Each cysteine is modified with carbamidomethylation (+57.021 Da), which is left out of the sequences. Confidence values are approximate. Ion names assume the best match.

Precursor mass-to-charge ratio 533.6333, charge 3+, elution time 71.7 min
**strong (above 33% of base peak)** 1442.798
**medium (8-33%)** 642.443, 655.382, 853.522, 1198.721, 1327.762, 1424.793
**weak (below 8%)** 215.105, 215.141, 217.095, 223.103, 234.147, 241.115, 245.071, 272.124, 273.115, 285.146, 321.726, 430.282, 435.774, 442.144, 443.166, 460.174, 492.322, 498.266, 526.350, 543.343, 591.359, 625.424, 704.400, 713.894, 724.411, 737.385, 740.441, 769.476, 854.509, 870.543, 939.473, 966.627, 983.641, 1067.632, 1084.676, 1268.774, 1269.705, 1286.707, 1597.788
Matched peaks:
430.282  y3
642.443  y5
321.726  y5²⁺
870.543  y7
435.774  y7²⁺
983.641  y8
492.322  y8²⁺
1084.676  y9
1198.721  y10
1327.762  y11
1442.798  y12
272.124  b3
1424.793  b13
526.350  y4-NH3
625.424  y5-NH3
740.441  y6-NH3
853.522  y7-NH3
966.627  y8-NH3
591.359  y10-NH3²⁺
655.382  y11-H2O²⁺
215.105  VD internal
215.141  TI internal
Sequence: GVDENTIIDVLVRR, 99%
Bond coverage: 9 of 13
Neutral mass: 1597.878 Da
Order not shown by the fragments: G1-V2, I8-D9, V10-L11, V12-R13

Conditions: This sample is of Oncorhynchus mykiss origin. Digest: trypsin. Run on TripleTOF 5600.